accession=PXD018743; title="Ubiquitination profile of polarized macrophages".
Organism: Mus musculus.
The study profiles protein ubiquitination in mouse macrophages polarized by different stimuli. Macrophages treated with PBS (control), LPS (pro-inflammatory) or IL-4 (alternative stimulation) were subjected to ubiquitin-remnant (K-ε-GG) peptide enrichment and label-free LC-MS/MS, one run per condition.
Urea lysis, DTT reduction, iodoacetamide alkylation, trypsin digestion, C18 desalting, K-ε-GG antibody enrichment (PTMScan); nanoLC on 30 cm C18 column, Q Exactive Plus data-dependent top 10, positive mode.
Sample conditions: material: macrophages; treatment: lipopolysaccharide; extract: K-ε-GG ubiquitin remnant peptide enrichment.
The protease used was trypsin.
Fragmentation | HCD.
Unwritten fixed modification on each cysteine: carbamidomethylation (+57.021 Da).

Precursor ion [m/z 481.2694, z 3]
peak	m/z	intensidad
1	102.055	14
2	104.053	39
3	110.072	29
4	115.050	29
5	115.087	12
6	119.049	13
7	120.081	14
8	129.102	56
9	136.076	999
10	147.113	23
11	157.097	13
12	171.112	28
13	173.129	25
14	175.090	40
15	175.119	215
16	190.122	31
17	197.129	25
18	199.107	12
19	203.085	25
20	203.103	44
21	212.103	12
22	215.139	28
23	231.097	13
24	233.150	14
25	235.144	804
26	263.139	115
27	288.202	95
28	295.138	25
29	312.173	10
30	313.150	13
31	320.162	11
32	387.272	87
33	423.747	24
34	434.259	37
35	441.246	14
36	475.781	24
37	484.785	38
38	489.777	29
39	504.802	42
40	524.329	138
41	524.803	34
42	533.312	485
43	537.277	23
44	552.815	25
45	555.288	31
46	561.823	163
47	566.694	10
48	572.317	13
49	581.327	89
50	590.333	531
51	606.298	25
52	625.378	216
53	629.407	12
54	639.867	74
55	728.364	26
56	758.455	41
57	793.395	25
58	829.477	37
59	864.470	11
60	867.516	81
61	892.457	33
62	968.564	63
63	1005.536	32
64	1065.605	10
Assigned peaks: 175.119 = y1, 288.202 = y2, 387.272 = y3, 524.329 = y4, 625.378 = y5, 867.516 = y6, 434.259 = y6^2, 968.564 = y7, 484.785 = y7^2, 533.312 = y8^2, 561.823 = y9^2, 590.333 = y10^2, 639.867 = y11^2, 263.139 = b2, 320.162 = b3, 475.781 = y7-18^2, 524.803 = y8-17^2, 552.815 = y9-18^2, 581.327 = y10-18^2, 235.144 = a2, 115.050 = int GG, 129.102 = int VG-28, 157.097 = int VG, 171.112 = int PT-28, 199.107 = int PT, 212.103 = int GGP, 313.150 = int GGPT, 441.246 = int PTK[GG], 110.072 = imm(H), 136.076 = imm(Y)
Putative peptide: YVGGPTK[GG]THVIR, probability 99%
Modified residues: a diglycine remnant of ubiquitin on K7
Molecular formula: C64H104N20O18
Theoretical neutral mass: 1440.7837 Da
Error: +1.8 ppm
Matched intensity: 85%
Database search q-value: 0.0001
Organism: Mus musculus
Residues the ladder does not order: none